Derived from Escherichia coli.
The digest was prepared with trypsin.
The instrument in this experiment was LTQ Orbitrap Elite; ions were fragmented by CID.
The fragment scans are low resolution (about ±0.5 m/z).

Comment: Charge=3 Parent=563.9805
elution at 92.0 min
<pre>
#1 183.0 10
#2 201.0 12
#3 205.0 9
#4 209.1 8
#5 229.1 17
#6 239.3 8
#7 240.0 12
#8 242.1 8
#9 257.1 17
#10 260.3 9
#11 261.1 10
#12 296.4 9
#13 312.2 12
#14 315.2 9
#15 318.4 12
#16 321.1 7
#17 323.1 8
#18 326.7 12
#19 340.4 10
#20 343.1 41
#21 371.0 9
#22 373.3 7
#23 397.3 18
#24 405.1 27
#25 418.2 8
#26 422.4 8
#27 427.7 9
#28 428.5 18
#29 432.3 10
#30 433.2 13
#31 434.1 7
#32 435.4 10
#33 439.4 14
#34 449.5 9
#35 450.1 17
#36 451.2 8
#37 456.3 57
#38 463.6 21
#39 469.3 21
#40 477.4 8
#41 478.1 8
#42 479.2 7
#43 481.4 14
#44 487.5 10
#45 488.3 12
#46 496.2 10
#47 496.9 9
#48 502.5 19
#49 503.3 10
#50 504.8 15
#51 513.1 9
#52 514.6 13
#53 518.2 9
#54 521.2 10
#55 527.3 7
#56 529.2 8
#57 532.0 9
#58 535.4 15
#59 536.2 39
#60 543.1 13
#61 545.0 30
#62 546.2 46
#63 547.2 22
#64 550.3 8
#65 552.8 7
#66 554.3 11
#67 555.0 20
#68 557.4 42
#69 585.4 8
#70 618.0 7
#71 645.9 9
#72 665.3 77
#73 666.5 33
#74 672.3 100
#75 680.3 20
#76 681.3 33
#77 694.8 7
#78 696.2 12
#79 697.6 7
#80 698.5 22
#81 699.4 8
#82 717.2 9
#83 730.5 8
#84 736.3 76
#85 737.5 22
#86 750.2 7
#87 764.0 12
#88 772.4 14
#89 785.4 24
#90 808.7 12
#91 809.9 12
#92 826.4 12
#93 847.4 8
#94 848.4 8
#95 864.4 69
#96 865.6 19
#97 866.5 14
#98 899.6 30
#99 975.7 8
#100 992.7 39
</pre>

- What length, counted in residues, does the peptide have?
  Number of residues: 14.

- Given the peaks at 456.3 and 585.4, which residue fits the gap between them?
  The peaks are 129.1 apart, matching glutamate (E) with residue mass 129.0.

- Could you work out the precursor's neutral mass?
  Mass (neutral) 1688.920 Da, computed as (m/z − 1.00728) × 3.

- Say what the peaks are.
  y2 +IK at 260.3, y3 +L at 373.3, y4 +E at 502.5, y5 +Y at 665.3, y6 +A at 736.3, y7 +Q at 864.4, y8 +Q at 992.7, y8²⁺ at 496.9, y10²⁺ +EI at 618.0, b2 +QK at 257.1, b4 +AQ at 456.3, b5 +E at 585.4, b6 +I at 698.5, b7 +Q at 826.4, b8²⁺ +Q at 478.1, b2-H2O at 239.3, y5 M+1 at 666.5, b6 M+1 at 699.4, y7 M+1 at 865.6

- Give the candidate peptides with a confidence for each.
  1. QKAQEIQQAYELIK [99%]

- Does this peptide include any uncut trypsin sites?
  Missed cleavage count: 1; located after K2.

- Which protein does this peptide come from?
  Co-chaperone protein DjlA (djlA, Q7AHS5), residues 252 to 265.

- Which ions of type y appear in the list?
  y2, y3, y4, y5, y6, y7, y8 and y10.

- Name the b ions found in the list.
  b2, b4, b5, b6, b7 and b8.